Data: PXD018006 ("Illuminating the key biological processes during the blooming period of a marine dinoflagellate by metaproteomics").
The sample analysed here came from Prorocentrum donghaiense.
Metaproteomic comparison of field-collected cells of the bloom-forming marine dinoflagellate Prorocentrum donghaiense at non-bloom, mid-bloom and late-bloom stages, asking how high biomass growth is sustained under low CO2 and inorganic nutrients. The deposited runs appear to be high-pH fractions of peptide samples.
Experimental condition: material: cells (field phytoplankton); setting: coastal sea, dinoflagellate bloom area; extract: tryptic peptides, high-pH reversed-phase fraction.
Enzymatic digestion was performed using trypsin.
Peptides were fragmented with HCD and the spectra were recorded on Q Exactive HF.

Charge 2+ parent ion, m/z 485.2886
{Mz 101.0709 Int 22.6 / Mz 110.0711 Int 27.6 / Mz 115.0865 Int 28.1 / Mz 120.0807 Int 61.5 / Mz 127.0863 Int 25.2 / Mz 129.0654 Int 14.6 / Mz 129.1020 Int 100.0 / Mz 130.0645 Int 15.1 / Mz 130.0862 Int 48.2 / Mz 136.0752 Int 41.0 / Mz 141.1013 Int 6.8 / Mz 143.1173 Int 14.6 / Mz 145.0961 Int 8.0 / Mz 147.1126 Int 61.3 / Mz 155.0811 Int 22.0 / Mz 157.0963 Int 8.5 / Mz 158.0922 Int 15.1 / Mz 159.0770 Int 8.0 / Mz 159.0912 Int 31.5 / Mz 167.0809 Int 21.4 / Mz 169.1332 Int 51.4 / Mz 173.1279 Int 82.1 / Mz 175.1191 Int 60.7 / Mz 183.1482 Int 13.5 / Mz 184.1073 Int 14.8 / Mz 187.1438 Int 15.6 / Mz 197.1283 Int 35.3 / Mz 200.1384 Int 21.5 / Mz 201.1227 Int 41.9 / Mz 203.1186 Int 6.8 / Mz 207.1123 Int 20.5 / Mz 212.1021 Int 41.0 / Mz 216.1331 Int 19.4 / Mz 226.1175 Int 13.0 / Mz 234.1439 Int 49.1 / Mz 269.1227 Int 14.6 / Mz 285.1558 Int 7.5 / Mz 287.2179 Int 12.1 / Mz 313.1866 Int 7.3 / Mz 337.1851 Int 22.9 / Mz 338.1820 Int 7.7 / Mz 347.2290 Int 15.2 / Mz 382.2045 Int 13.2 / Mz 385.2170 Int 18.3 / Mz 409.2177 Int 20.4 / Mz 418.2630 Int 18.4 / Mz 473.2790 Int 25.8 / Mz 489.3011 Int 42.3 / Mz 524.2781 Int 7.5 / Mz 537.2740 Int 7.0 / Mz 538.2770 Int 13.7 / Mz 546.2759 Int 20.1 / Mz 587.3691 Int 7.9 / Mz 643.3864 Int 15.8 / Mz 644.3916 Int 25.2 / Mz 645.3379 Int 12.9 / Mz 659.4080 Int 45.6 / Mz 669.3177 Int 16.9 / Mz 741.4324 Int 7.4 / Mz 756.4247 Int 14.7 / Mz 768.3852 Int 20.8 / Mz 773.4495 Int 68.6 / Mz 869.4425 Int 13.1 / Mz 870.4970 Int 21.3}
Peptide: VPNGLAALSK - 0.50; else VPNGLAAISK - 0.50
Interpreted peaks, taking the likeliest candidate: y1 147.1126 | y2 234.1439 | y3 347.2290 | y4 418.2630 | y5 489.3011 | y7 659.4080 | y8 773.4495 | y9 870.4970 | b2 197.1283 | y1-18 129.1020 | y1-17 130.0862 | y2-18 216.1331 | y8-17 756.4247 | a2 169.1332 | internal PNG 269.1227 | internal NGL 285.1558 | internal GLAA 313.1866 | internal PNGL 382.2045 | internal PNGLAA 524.2781